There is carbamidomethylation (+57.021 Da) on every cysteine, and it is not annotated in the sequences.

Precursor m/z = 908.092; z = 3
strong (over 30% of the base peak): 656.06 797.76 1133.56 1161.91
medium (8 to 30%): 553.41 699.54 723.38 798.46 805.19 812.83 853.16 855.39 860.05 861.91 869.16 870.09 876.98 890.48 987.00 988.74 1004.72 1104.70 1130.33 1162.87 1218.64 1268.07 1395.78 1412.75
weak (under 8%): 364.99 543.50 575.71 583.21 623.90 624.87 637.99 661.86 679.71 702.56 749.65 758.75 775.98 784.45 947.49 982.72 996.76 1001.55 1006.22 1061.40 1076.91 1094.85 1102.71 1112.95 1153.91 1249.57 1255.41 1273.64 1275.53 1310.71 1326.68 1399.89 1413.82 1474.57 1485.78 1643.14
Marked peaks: none
Top candidate: none found
Precursor neutral mass: 2721.254 Da

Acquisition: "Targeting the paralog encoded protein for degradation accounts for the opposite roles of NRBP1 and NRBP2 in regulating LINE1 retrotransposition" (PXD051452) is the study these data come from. The sample comes from Homo sapiens. Conditions of this sample: strain: MCF-7; material: cells; extract: immunoprecipitate, in-gel trypsin digest. The proteins had been digested by trypsin. Low-resolution MS/MS; allow 0.5 m/z on fragment masses.